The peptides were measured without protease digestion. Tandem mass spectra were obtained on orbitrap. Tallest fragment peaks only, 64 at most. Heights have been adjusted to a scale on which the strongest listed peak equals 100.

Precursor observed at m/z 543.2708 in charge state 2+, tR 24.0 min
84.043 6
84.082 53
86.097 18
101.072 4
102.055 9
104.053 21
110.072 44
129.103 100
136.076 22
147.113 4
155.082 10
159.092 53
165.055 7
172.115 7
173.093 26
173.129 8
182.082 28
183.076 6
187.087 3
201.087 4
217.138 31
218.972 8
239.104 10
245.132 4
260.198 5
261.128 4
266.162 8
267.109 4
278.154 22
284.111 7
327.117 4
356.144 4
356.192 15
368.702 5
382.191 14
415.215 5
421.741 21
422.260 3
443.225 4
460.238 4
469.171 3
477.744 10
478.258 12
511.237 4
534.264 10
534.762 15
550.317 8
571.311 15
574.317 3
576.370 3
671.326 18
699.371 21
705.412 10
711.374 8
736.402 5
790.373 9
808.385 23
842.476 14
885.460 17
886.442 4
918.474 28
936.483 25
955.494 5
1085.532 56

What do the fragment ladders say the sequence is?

The neutral mass calculated from the precursor m/z 543.2708 and charge 2+ is 1084.527 Da.

y ladder from the C-terminus, baseline water + proton = 19.018:
y2 278.154: +259.136 = a gap that could be K + M
y3 415.215: +137.061 = H
y4 571.311: +156.096 = R
y5 699.371: +128.060 = Q
y6 885.460: +186.089 = W
The whole peptide (MH+) lies 200.07 above the last y ion, matching a gap that could be A + E, or C + P

b ladder from the N-terminus, baseline proton = 1.007:
b2 201.087: +200.080 = a gap that could be A + E, or C + P
b 671.326: +470.239 = residues left unassigned
b 808.385: +137.059 = H
b 936.483: +128.098 = K
The last b ion falls 131.04 short of MH+ minus water, which corresponds to M

The steps fix [200.080 Da]WQRHKM, where a mass stands for residues that they leave open.

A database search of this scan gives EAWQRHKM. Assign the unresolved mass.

200.080 = EA (calculated 200.080)
Calculated mass 1084.524 Da; observed 1084.527 Da.

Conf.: very high, 99%
Labelled peaks: 84.043 [imm E-H2O] | 84.082 [imm K-NH3] | 101.072 [imm Q] | 102.055 [a1] | 104.053 [imm M] | 110.072 [imm H] | 159.092 [imm W] | 173.093 [a2] | 183.076 [b2-H2O] | 201.087 [b2] | 261.128 [y2-NH3] | 266.162 [internal-HK] | 278.154 [y2] | 415.215 [y3] | 422.260 [internal-RHK] | 443.225 [y6^2] | 460.238 [b7-NH3^2] | 534.264 [p-H2O^2] | 534.762 [p-NH3^2] | 550.317 [internal-QRHK] | 571.311 [y4] | 671.326 [b5] | 699.371 [y5] | 790.373 [b6-H2O] | 808.385 [b6] | 885.460 [y6] | 918.474 [b7-H2O] | 936.483 [b7] | 1085.532 [p]